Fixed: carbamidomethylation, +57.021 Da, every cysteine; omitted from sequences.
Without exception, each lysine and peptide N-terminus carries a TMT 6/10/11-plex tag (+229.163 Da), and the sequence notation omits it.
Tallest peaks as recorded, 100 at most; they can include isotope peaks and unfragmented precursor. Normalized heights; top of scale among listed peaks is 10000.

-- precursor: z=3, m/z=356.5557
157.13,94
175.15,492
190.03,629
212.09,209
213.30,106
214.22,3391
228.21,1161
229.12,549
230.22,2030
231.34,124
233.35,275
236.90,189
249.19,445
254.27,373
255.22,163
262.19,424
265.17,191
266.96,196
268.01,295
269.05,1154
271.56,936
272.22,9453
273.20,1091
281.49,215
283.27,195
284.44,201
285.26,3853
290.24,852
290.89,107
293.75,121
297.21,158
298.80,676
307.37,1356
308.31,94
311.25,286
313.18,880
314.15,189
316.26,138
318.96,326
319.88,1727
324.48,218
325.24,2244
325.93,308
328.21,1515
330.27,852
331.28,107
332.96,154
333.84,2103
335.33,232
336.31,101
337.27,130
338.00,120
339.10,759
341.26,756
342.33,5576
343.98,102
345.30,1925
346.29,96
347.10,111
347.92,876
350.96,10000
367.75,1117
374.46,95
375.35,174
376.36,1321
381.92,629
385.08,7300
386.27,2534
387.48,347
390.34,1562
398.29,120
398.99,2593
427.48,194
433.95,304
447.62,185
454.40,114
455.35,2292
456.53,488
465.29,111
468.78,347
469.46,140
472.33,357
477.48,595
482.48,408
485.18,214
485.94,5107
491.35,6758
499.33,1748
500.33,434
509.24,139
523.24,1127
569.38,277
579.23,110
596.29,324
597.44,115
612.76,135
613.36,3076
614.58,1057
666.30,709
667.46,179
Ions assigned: y1+ +R at 175.15 | y4+ +PAE at 472.33 | y5+ +P at 569.38 | y5++ at 285.26 | b2+ +IR at 499.33 | b3+ +P at 596.29 | parent-H2O+++ at 350.96 | b2+ 13C at 500.33 | b3+ 13C at 597.44
Leading candidate: IRPPAER
Chance of being right: 50%
Lower-ranked matches: RLPAPER, 5%
Another sequence also explains some of the peaks.

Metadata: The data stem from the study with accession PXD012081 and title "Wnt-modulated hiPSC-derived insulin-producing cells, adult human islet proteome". The biological material was derived from Homo sapiens. The study tests whether modulating Wnt signalling (WNT3A, WNT4, WNT5A, WNT5B, WNT5A plus WNT5B, or the tankyrase inhibitor G007-LK) helps hiPSC-derived stage 7 insulin-producing cells mature toward adult human islets. Cells from three hiPSC lines at stages S6, S7 day 7, S7 day 14 and Wnt-modulated S7 cells, together with pooled adult human islets, were compared by TMT 11-plex global proteomics. Each LC-MS run is one basic-pH fraction of a multiplexed pool, so each run holds all conditions. Proteolytic enzyme: trypsin. Instrument and fragmentation method: Orbitrap Fusion, CID. Fragments were measured at unit resolution, so match them within 0.5 m/z.